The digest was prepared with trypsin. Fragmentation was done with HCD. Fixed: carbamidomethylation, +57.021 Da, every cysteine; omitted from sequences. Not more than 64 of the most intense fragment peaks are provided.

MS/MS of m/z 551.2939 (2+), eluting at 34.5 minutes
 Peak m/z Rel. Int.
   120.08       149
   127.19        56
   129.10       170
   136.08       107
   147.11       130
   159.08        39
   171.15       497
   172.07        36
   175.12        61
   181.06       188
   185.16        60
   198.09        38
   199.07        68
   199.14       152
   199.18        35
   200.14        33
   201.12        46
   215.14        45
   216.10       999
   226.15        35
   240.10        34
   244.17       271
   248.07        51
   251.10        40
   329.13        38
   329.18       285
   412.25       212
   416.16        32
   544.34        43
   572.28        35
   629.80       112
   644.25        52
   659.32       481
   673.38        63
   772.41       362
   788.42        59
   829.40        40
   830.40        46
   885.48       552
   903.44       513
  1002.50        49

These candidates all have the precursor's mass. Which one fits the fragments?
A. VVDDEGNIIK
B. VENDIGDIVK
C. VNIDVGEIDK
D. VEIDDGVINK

Candidate A. Matched fragment ions of the b and y series: 7 for A, 2 for B, 2 for C and 2 for D.

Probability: 0.98
Peak annotations: y1-H2O = 129.10, y1 = 147.11, a2 = 171.15, b2 = 199.14, y5 = 544.34, y6 = 673.38, y7 = 788.42, y8 = 903.44, y9 = 1002.50
Probably mixed in: SQLISCPAPK, charge 2, m/z 550.79; its peaks: b2 = 216.10, y2 = 244.17, b3 = 329.18, y4 = 412.25, y5 = 572.28, y6 = 659.32, y7 = 772.41, y8 = 885.48